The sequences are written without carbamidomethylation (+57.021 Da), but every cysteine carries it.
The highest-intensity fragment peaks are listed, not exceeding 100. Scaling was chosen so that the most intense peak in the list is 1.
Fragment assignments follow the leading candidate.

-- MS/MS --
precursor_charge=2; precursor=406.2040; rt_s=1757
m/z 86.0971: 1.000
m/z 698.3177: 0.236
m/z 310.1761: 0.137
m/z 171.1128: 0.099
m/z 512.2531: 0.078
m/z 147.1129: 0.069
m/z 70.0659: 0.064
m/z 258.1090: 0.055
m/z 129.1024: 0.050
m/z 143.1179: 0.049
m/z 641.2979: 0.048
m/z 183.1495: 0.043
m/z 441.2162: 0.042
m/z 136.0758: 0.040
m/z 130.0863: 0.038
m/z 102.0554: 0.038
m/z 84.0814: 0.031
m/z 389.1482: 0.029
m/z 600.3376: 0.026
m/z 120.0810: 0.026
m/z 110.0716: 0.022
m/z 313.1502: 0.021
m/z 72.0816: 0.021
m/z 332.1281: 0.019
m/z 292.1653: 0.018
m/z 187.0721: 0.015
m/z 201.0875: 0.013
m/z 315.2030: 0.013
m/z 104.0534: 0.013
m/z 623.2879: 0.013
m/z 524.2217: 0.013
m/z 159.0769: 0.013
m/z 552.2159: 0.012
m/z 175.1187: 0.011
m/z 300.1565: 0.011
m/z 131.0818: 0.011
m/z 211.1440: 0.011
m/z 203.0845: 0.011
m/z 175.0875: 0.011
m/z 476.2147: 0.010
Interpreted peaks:
147.1129	y1+
310.1761	y2+
441.2162	y3+
512.2531	y4+
641.2979	y5+
698.3177	y6+
171.1128	b2+
300.1565	b3+
129.1024	y1-H2O+
130.0863	y1-NH3+
292.1653	y2-H2O+
623.2879	y5-H2O+
143.1179	a2+
159.0769	int. GE-CO
187.0721	int. GE
201.0875	int. EA
203.0845	int. AM
258.1090	int. GEA
332.1281	int. EAM
389.1482	int. GEAM
84.0814	immonium K-NH3
86.0971	immonium L/I
102.0554	immonium E
104.0534	immonium M
136.0758	immonium Y
Rank 1: LGEAMYK
Estimated confidence: very high
Could also be: none found
Mods: none
Molecular formula: C36H58N8O11S
Theoretical neutral mass: 810.3946 Da
Error: -1.4 ppm
Explained intensity: 87%
Bond coverage: 6 of 6
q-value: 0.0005
Neutral mass: 810.393 Da

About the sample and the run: The material is from Methylocystis hydrogenophila. The sample: strain: SC2; material: cells. Proteolysis was carried out with trypsin. Data acquired on Q Exactive.